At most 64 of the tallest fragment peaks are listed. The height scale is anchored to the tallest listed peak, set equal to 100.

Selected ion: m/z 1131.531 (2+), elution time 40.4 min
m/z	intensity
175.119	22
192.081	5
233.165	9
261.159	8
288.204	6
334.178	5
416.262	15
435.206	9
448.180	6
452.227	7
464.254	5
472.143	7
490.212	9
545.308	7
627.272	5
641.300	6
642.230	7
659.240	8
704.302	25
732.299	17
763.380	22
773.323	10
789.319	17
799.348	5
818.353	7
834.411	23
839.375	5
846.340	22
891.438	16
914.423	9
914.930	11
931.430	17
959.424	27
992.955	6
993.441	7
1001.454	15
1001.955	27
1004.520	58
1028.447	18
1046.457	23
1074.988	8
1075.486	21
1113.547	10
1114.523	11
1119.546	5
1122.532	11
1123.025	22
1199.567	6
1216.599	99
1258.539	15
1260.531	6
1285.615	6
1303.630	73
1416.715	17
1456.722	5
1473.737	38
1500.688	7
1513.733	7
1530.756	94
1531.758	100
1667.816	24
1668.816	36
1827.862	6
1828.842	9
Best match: IFC[Propionamide]C[Carbamidomethyl]HGGLSPDLQSMEQIR
Conf.: highly likely
Could also be: none
PTMs: propionamide on C3 and carbamidomethylation on C4
Chemical formula: C95H152N28O30S3
Theoretical neutral mass: 2261.0391 Da
Intensity explained: 86%
Bonds covered: 17 of 18
Residues whose order the peaks leave open: S14-M15
Annotated peaks:
175.119 y1
233.165 a2
261.159 b2
288.204 y2
416.262 y3
435.206 b3
472.143 internal-C[Propionamide]C[Carbamidomethyl]H
545.308 y4
704.302 a5
732.299 b5
763.380 y6
789.319 b6
834.411 y15 2+
846.340 b7
891.438 y7
914.423 y16 2+
914.930 y16 2+ isotope
931.430 a8
959.424 b8
1001.454 y17 2+
1001.955 y17 2+ isotope
1004.520 y8
1028.447 b9-H2O
1046.457 b9
1074.988 y18 2+
1119.546 y9
1122.532 precursor-H2O 2+
1123.025 precursor-NH3 2+
1199.567 y10-NH3
1216.599 y10
1258.539 b11
1285.615 y11-H2O
1303.630 y11
1416.715 y12
1456.722 y13-NH3
1473.737 y13
1513.733 y14-NH3
1530.756 y14
1531.758 y14 isotope
1667.816 y15
1668.816 y15 isotope
1827.862 y16

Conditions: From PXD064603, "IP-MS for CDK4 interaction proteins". Species sampled: Homo sapiens. Sample details: strain: HEK-293T; material: cells; genotype: Flag-CDK4 overexpression; treatment: anti-Flag immunoprecipitation; time: 48 h after transfection; extract: Flag M2-agarose pull-down, SDS-PAGE. Proteins were cut into peptides with trypsin. The instrument was Orbitrap Fusion Lumos, and the fragmentation method was HCD.